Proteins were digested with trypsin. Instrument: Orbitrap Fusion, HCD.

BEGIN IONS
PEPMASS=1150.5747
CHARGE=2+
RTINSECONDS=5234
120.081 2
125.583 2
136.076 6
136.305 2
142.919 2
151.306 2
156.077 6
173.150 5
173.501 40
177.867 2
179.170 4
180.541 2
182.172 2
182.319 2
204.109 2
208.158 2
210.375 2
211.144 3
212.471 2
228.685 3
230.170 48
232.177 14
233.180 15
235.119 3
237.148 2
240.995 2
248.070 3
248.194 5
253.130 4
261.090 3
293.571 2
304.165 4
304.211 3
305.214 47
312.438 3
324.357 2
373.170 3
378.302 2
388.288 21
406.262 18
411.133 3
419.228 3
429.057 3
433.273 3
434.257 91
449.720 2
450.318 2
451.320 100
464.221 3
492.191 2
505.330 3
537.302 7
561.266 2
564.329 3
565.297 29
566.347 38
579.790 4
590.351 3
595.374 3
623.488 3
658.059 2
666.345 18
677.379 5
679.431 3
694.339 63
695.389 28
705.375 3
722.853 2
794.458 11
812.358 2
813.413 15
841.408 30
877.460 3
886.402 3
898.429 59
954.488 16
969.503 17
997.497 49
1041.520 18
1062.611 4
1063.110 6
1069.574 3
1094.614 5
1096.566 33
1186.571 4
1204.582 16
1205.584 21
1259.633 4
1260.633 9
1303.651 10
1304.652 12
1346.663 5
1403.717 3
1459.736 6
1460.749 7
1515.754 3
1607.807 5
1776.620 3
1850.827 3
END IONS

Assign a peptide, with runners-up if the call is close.
[+304.2071]-EMEFGVVYSC[+57.0215]VEDK[+304.2071] [secure]

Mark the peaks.
* 451.320 = y1
* 566.347 = y2
* 695.389 = y3
* 794.458 = y4
* 954.488 = y5
* 1041.520 = y6
* 1204.582 = y7
* 1303.651 = y8
* 1459.736 = y10
* 434.257 = b1
* 565.297 = b2
* 694.339 = b3
* 841.408 = b4
* 898.429 = b5
* 997.497 = b6
* 1096.566 = b7
* 1259.633 = b8
* 1346.663 = b9
* 677.379 = y3-H2O
* 1186.571 = y7-H2O
* 406.262 = a1
* 537.302 = a2
* 666.345 = a3
* 813.413 = a4
* 969.503 = a6
* 248.070 = int(SC[+57.0215])
* 261.090 = int(ME)
* 304.165 = int(FGV)
* 411.133 = int(YSC[+57.0215])
* 419.228 = int(GVVY)
* 120.081 = imm. F
* 136.076 = imm. Y
* 305.214 = cleaved tag
* 1205.584 = y7 13C
* 1304.652 = y8 13C
* 1460.749 = y10 13C

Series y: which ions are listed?
y1, y2, y3, y4, y5, y6, y7, y8 and y10.